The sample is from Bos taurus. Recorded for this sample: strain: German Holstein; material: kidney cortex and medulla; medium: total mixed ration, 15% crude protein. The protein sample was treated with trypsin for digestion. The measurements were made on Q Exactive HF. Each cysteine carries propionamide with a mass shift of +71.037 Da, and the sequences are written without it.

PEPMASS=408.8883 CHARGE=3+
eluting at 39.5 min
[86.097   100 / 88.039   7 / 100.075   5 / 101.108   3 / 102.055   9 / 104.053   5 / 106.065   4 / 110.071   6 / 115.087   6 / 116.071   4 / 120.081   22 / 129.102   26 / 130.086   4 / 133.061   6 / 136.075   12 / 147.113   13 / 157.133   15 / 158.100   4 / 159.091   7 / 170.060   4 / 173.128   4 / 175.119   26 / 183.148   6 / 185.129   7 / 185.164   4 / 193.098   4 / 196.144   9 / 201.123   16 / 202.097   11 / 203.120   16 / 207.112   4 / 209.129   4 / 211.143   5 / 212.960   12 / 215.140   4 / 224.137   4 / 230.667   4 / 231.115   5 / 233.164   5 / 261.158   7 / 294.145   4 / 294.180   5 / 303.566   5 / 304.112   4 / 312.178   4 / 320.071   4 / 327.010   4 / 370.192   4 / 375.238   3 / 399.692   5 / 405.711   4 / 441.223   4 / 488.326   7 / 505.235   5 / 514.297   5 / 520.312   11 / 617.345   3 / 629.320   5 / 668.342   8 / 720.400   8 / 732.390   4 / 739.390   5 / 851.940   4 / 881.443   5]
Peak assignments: 86.097 -> imm L/I, 175.119 -> y1, 203.120 -> a2, 102.055 -> imm E, 668.342 -> y6, 110.071 -> imm H, 739.390 -> y7, 231.115 -> b2, 881.443 -> y9, 104.053 -> imm M, 312.178 -> y2, 405.711 -> y8^2, 370.192 -> y7^2, 441.223 -> y3
Proposed peptide: MVLAAAGGLEHR (0.99)
PTMs: none; Molecular formula: C52H89N17O15S; Mass error: -1.1 ppm; Matched intensity: 37%; Cleavages seen: 8 of 11; Taxon: Bos taurus; Measured neutral mass: 1223.643 Da